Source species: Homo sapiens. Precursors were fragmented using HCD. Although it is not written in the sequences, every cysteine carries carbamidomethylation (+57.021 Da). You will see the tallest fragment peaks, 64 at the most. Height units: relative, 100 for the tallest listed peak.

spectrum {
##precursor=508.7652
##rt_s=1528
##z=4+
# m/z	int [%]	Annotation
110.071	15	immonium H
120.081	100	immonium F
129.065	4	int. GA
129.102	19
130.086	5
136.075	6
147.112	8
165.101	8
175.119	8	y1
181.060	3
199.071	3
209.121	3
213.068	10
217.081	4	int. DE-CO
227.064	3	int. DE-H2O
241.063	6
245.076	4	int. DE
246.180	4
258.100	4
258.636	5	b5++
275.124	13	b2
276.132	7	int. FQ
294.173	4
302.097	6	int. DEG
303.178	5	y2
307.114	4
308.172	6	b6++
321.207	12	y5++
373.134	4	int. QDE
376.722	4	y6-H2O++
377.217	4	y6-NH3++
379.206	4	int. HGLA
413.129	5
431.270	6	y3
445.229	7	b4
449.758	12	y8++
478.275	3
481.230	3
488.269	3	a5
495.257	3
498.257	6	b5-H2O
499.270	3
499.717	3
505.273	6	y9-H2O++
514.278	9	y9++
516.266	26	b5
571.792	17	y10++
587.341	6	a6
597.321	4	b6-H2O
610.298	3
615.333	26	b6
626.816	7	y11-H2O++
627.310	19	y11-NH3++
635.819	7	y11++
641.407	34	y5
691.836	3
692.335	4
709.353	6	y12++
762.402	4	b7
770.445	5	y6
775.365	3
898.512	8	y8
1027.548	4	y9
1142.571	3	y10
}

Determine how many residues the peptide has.
A total of 18 residues.

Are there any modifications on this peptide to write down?
No, nothing to report.

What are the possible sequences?
HHGLAVFQDEGAEPLKQR - 0.99

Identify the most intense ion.
m/z 120.081 is due to immonium F, that is, the immonium ion of phenylalanine.

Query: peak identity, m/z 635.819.
That's y11++ at m/z 635.819, in other words the last 11 residues (QDEGAEPLKQR), charge 2+.

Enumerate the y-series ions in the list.
y1, y2, y3, y5, y6, y8, y9, y10, y11 and y12.

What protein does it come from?
Complement C4-A (C4A, P0C0L4), residues 1150 to 1167 (not unique: other genes encoding it, 1).